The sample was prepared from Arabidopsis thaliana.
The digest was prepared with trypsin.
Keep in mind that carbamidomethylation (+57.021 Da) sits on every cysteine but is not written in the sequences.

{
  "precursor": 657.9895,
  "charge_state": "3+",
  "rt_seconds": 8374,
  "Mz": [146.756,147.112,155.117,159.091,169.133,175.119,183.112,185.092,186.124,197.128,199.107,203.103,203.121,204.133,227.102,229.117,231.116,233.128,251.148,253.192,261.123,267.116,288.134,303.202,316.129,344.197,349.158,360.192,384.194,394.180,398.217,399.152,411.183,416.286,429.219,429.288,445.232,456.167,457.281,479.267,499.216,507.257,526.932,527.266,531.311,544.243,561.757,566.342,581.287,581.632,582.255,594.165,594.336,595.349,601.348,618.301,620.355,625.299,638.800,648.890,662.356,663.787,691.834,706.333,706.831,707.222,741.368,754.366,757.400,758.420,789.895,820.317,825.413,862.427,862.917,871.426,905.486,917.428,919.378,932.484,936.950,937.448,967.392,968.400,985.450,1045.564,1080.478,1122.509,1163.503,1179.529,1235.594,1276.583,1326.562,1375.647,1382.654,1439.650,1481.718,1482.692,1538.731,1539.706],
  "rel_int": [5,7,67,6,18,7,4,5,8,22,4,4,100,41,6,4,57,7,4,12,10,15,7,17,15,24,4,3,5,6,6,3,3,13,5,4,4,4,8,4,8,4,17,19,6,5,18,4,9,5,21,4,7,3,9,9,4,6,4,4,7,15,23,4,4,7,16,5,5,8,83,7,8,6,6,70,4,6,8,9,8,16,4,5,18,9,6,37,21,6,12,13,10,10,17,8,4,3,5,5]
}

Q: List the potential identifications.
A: VMYPVFIHCYMDLVGK (very strong, 99%)

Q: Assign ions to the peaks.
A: 147.112 (y1); 204.133 (y2); 303.202 (y3); 416.286 (y4); 531.311 (y5); 662.356 (y6); 825.413 (y7); 985.450 (y8); 1122.509 (y9); 561.757 (y9++); 1235.594 (y10); 618.301 (y10++); 1382.654 (y11); 691.834 (y11++); 1481.718 (y12); 741.368 (y12++); 789.895 (y13++); 526.932 (y13+++); 871.426 (y14++); 581.287 (y14+++); 936.950 (y15++); 231.116 (b2); 394.180 (b3); 186.124 (y2-H2O); 862.427 (y14-H2O++); 862.917 (y14-NH3++); 203.121 (a2); 169.133 (internal PV-CO); 197.128 (internal PV); 229.117 (internal DL); 233.128 (internal YP-CO); 251.148 (internal IH); 261.123 (internal YP); 344.197 (internal PVF); 360.192 (internal YPV); 398.217 (internal FIH); 411.183 (internal IHC); 457.281 (internal PVFI); 507.257 (internal YPVF); 594.336 (internal PVFIH); 754.366 (internal PVFIHC); 527.266 (y13+++ 13C); 937.448 (y15++ 13C)